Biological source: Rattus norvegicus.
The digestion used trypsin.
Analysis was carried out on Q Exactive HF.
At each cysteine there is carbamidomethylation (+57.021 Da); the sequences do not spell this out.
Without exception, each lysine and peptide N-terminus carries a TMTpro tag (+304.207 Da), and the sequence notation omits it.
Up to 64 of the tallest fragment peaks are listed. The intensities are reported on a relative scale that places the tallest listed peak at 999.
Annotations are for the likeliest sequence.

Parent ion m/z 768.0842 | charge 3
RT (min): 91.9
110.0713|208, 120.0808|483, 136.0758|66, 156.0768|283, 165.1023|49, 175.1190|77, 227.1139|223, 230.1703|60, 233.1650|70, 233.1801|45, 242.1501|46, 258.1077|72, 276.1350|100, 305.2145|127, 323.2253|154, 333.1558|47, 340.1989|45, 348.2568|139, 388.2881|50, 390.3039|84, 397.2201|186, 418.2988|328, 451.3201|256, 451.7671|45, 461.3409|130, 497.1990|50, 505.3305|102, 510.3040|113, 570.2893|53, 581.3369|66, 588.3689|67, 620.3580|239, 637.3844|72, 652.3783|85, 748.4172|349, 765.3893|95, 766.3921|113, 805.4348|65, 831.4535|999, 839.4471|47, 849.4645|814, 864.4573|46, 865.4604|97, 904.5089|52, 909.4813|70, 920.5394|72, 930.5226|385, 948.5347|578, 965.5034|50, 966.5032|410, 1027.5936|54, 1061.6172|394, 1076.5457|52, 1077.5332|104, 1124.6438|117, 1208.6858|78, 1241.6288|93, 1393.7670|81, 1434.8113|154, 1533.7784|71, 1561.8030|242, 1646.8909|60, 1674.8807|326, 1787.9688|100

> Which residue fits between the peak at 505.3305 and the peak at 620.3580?
Gap of 115.0275 observed, consistent with residue mass 115.0269 for aspartate (D).

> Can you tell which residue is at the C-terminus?
H (histidine).

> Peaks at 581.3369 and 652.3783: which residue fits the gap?
The spacing comes out at 71.0414. That corresponds to alanine (A), residue mass 71.0371.

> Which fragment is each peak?
156.0768 (y1+ +H), 227.1139 (y2+ +A), 340.1989 (y3+ +I), 397.2201 (y4+ +G), 510.3040 (y5+ +L), 581.3369 (y6+ +A), 652.3783 (y7+ +A), 909.4813 (y10+ +AGE), 966.5032 (y11+ +G), 1241.6288 (y13+ +FQ), 418.2988 (b1+ +L), 505.3305 (b2+ +S), 620.3580 (b3+ +D), 748.4172 (b4+ +Q), 849.4645 (b5+ +T), 948.5347 (b6+ +V), 1061.6172 (b7+ +L), 1208.6858 (b8+ +F), 1393.7670 (b10+ +QG), 1076.5457 (y12-H2O+), 1077.5332 (y12-NH3+), 831.4535 (b5-H2O+), 930.5226 (b6-H2O+), 390.3039 (a1+), 920.5394 (a6+), 242.1501 (internal ALG), 258.1077 (internal AGE), 276.1350 (internal FQ), 333.1558 (internal FQG), 110.0713 (imm. H), 120.0808 (imm. F), 305.2145 (cleaved tag)

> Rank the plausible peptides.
{"LSDQTVLFQGAGEAALGIAH": "99%"}

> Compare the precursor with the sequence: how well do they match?
The mass error is +0.8 ppm, as the calculated m/z is 768.0836.